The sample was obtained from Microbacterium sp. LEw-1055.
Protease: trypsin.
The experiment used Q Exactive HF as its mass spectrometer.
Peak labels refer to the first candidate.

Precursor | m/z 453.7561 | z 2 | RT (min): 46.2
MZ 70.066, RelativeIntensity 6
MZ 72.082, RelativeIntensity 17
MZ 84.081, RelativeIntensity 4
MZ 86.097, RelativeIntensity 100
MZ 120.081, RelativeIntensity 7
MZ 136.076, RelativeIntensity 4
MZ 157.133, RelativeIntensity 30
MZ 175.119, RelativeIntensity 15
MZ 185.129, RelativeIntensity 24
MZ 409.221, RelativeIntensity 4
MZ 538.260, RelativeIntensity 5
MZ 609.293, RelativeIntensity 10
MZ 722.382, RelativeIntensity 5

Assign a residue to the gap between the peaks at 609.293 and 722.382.
The observed gap, 113.089, agrees with the residue mass of leucine or isoleucine (L/I), 113.084.

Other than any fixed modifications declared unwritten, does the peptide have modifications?
Modifications to report: none.

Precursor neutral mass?
Neutral mass: 905.498 Da; formula: (m/z − 1.00728) × 2.

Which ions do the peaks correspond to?
175.119  y1 +R
409.221  y3 +AY
538.260  y4 +E
609.293  y5 +A
722.382  y6 +L
185.129  b2 +LA
157.133  a2
86.097  immonium L/I
136.076  immonium Y

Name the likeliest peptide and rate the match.
- LALAEAYR [secure]

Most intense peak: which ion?
At m/z 86.097 the ion is immonium L/I, which denotes the immonium ion of leucine or isoleucine.

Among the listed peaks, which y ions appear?
y1, y3, y4, y5 and y6.

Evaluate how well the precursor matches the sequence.
That is an error of +0.6 ppm, since the calculated m/z is 453.7558.